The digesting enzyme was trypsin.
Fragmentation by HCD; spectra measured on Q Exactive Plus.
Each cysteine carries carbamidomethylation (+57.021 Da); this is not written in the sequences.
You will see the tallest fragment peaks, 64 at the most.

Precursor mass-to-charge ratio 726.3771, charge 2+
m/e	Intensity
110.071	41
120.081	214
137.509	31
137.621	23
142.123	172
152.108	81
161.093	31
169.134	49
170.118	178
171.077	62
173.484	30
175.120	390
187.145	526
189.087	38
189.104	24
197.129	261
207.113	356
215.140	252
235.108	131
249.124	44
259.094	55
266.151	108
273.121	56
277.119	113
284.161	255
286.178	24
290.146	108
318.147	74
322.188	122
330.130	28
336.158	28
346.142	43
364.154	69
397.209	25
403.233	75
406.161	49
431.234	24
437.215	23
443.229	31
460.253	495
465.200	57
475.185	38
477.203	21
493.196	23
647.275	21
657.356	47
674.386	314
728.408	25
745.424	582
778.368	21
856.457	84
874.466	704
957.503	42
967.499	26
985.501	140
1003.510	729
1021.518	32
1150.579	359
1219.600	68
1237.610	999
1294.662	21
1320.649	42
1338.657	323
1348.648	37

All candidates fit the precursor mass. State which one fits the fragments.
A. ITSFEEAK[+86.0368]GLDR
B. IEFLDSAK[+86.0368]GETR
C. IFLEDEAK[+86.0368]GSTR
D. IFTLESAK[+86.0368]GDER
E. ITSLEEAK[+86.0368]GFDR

A
Matched b and y ions by option: 13 for A, 2 for B, 2 for C, 2 for D and 7 for E.

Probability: 90%
Matched peaks: 120.081 -> immonium F | 161.093 -> int TS-CO | 171.077 -> int TS-H2O | 175.120 -> y(1) | 187.145 -> a(2) | 189.087 -> int TS | 197.129 -> b(2)-H2O | 207.113 -> int SF-CO | 215.140 -> b(2) | 235.108 -> int SF | 249.124 -> int FE-CO | 259.094 -> int EE | 273.121 -> y(2)-NH3 | 277.119 -> int FE | 284.161 -> b(3)-H2O | 286.178 -> int AK[+86.0368] | 290.146 -> y(2) | 318.147 -> int TSF-H2O | 330.130 -> int EEA | 336.158 -> int TSF | 346.142 -> int SFE-H2O | 364.154 -> int SFE | 403.233 -> y(3) | 406.161 -> int FEE | 431.234 -> b(4)-H2O | 443.229 -> y(4)-NH3 | 460.253 -> y(4) | 465.200 -> int TSFE | 477.203 -> int FEEA | 493.196 -> int SFEE | 657.356 -> y(5)-NH3 | 674.386 -> y(5) | 745.424 -> y(6) | 778.368 -> b(7) | 856.457 -> y(7)-H2O | 874.466 -> y(7) | 985.501 -> y(8)-H2O | 1003.510 -> y(8) | 1150.579 -> y(9) | 1219.600 -> y(10)-H2O | 1237.610 -> y(10) | 1320.649 -> y(11)-H2O | 1338.657 -> y(11)